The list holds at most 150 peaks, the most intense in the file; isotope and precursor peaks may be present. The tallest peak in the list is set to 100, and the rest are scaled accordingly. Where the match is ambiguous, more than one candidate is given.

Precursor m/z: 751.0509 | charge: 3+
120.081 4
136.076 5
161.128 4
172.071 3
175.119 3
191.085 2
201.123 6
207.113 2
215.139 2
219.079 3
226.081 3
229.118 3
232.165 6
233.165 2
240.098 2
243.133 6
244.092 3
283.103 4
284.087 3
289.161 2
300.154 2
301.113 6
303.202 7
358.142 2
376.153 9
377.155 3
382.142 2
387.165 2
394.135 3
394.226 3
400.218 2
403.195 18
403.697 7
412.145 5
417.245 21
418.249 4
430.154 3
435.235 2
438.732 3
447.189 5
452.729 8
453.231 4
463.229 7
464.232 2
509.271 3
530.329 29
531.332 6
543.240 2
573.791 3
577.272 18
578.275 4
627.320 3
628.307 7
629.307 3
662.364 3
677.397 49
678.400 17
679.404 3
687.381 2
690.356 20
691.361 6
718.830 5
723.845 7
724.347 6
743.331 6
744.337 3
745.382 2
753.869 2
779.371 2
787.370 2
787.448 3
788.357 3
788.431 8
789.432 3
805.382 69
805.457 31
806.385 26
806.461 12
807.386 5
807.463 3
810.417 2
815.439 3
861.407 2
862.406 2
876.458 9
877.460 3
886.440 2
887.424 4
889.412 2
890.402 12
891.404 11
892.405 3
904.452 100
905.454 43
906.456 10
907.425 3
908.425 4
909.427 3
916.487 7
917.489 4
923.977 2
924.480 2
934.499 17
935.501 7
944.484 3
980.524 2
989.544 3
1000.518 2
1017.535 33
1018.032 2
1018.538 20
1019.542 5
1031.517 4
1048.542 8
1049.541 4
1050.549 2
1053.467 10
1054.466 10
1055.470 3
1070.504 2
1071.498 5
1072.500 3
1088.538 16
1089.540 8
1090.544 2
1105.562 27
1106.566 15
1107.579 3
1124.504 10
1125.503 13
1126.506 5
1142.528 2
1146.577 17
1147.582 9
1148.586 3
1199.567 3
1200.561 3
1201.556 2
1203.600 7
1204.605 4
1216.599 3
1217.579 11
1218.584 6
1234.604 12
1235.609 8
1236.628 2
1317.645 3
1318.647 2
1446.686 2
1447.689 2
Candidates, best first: unassigned
Measured neutral mass: 2250.131 Da

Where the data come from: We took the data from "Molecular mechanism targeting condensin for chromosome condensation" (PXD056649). The sample was obtained from Saccharomyces cerevisiae. Protein digestion was performed with trypsin. The instrument used was Orbitrap Fusion Lumos.